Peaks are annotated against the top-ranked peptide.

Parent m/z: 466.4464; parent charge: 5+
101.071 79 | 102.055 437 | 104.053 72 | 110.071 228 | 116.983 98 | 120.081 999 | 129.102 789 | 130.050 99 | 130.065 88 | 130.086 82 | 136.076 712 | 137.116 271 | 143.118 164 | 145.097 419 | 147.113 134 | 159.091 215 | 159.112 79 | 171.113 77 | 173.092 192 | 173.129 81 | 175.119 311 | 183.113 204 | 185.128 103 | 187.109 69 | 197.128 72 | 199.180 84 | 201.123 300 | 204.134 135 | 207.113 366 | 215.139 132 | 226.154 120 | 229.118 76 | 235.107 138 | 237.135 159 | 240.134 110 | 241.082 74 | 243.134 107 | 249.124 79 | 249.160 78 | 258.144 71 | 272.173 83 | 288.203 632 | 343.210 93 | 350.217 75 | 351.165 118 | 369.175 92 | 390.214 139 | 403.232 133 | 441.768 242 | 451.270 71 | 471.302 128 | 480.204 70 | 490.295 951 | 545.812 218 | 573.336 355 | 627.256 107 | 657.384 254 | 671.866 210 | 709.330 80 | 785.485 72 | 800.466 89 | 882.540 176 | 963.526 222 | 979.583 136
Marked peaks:
175.119 y(1) +R
272.173 y(2) +P
343.210 y(3) +A
471.302 y(4) +K
657.384 y(5) +W
785.485 y(6) +K
882.540 y(7) +P
441.768 y(7)^2
979.583 y(8) +P
490.295 y(8)^2
671.866 y(11)^2 +SFE
258.144 b(2) +EK
545.812 y(9)-H2O^2
240.134 b(2)-H2O
369.175 b(3)-H2O
627.256 b(5)-H2O
102.055 a(1)
120.081 imm. F
159.091 imm. W
What it could be: {"EKEEELEVSFEPPKWKAPR": "confident"}
Modified residues: none; Chemical formula: C106H162N26O33; Theoretical neutral mass: 2327.1798 Da; Precursor mass error: +6.8 ppm; Protein match: 2'-5'-oligoadenylate synthase 2 (OAS2, P29728); Location: 445-463; Organism: Homo sapiens; Precursor neutral mass: 2327.196 Da

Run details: Taxon: Homo sapiens. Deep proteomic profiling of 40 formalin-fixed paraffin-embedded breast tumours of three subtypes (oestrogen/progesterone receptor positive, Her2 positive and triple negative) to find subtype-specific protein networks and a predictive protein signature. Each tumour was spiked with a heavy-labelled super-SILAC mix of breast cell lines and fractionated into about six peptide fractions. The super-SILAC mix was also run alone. Sample conditions: material: breast tumour tissue (FFPE) spiked with super-SILAC mix. Digestion of the proteins employed trypsin. MS2 fragmentation method: HCD.